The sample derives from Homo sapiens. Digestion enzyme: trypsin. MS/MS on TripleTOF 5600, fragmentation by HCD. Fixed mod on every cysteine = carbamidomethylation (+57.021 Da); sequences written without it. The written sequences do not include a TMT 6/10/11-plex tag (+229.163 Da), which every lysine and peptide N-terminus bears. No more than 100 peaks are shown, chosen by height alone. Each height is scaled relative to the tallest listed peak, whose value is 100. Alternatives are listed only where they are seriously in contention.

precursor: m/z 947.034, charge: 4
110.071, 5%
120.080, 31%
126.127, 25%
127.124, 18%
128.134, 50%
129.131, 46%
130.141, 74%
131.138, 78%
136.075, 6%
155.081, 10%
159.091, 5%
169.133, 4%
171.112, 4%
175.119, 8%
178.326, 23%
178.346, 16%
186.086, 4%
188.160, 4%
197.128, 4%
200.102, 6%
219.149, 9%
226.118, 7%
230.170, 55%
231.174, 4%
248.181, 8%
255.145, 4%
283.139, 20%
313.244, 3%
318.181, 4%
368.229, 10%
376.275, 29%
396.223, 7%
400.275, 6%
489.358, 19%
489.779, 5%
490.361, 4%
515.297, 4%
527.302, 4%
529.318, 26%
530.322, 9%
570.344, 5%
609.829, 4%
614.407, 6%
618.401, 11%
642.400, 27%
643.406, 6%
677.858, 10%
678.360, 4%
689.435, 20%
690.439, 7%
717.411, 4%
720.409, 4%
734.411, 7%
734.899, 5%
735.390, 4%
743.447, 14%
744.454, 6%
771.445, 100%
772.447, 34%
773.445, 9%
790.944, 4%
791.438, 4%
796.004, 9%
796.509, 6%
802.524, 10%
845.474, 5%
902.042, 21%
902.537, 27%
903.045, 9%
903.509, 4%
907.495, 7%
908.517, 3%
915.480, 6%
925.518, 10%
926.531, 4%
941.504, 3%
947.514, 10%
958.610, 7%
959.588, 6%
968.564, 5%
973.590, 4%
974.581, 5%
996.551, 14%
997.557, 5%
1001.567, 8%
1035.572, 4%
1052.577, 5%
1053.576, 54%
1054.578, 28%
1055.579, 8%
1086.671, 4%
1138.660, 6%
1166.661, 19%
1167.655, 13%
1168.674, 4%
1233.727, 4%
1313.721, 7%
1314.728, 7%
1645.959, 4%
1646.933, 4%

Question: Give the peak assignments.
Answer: 376.275 y(1) +K, 489.358 y(2) +L, 618.401 y(3) +E, 689.435 y(4) +A, 802.524 y(5) +I, 958.610 y(7) +GV, 1086.671 y(8) +Q, 1233.727 y(9) +F, 796.004 y(10)^2 +K, 902.042 y(12)^2 +PD, 400.275 b(2) +GL, 529.318 b(3) +E, 642.400 b(4) +L, 771.445 b(5) +E, 925.518 b(7) +PG, 996.551 b(8) +A, 1053.576 b(9) +G, 1166.661 b(10) +L, 1313.721 b(11) +F, 1035.572 b(9)-18, 614.407 a(4), 743.447 a(5), 968.564 a(8), 1138.660 a(10), 155.081 int. PG, 171.112 int. GL, 186.086 int. QG, 200.102 int. AQ, 226.118 int. PGA, 283.139 int. PGAG, 318.181 int. GLF, 396.223 int. PGAGL, 570.344 int. PDK, 717.411 int. PDKF, 845.474 int. PDKFQ, 120.080 F immonium, 230.170 cleaved tag, 126.127 reporter ion, 127.124 reporter ion, 128.134 reporter ion, 129.131 reporter ion, 130.141 reporter ion, 131.138 reporter ion, 231.174 cleaved tag iso1, 490.361 y(2) iso1, 530.322 b(3) iso1, 643.406 b(4) iso1, 690.439 y(4) iso1, 744.454 a(5) iso1, 772.447 b(5) iso1, 773.445 b(5) iso2, 796.509 y(10)^2 iso1, 902.537 y(12)^2 iso1, 903.045 y(12)^2 iso2, 997.557 b(8) iso1, 1054.578 b(9) iso1, 1055.579 b(9) iso2, 1167.655 b(10) iso1, 1314.728 b(11) iso1

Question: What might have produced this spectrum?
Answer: GLELEPGAGLFVAQAGGADPDKFQGVIAELK
Chance of being right: 99%